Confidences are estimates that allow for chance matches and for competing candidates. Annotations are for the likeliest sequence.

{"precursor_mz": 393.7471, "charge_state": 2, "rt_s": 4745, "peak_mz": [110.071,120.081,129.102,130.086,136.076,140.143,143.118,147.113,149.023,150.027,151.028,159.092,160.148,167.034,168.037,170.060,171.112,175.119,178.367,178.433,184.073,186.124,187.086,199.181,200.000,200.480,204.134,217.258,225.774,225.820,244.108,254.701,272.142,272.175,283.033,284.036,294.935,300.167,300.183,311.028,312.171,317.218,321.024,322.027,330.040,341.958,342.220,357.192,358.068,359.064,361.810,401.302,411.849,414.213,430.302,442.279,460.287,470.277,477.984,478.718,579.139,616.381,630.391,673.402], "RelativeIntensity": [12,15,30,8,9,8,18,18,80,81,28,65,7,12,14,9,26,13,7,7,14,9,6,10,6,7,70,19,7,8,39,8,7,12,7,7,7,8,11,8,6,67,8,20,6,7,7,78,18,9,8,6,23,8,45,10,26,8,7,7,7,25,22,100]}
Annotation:
147.113	y1 +K
204.134	y2 +G
317.218	y3 +I
430.302	y4 +L
616.381	y5 +W
673.402	y6 +G
171.112	b2 +LG
357.192	b3 +W
470.277	b4 +L
129.102	y1-H2O
130.086	y1-NH3
186.124	y2-H2O
300.183	y5-NH3 2+
143.118	a2
442.279	a4
244.108	int(GW)
159.092	imm W
Top candidate: LGWLIGK
Confidence: confident
Mods: none
Molecular formula: C39H63N9O8
Theoretical neutral mass: 785.4800 Da
Share of listed intensity explained: 50%
Backbone bonds with an ion: 6 of 6
Organism: Phaffia rhodozyma
Neutral mass: 785.480 Da
Order not shown by the fragments: none

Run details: Organism of origin: Phaffia rhodozyma. Conditions of this sample: strain: CBS 6938; genotype: wild type; material: cells; time: 12 h culture; extract: K-ε-GG ubiquitin remnant peptide enrichment. Cleavage enzyme: trypsin. For these measurements the instrument was Q Exactive HF-X and fragmentation was done by HCD.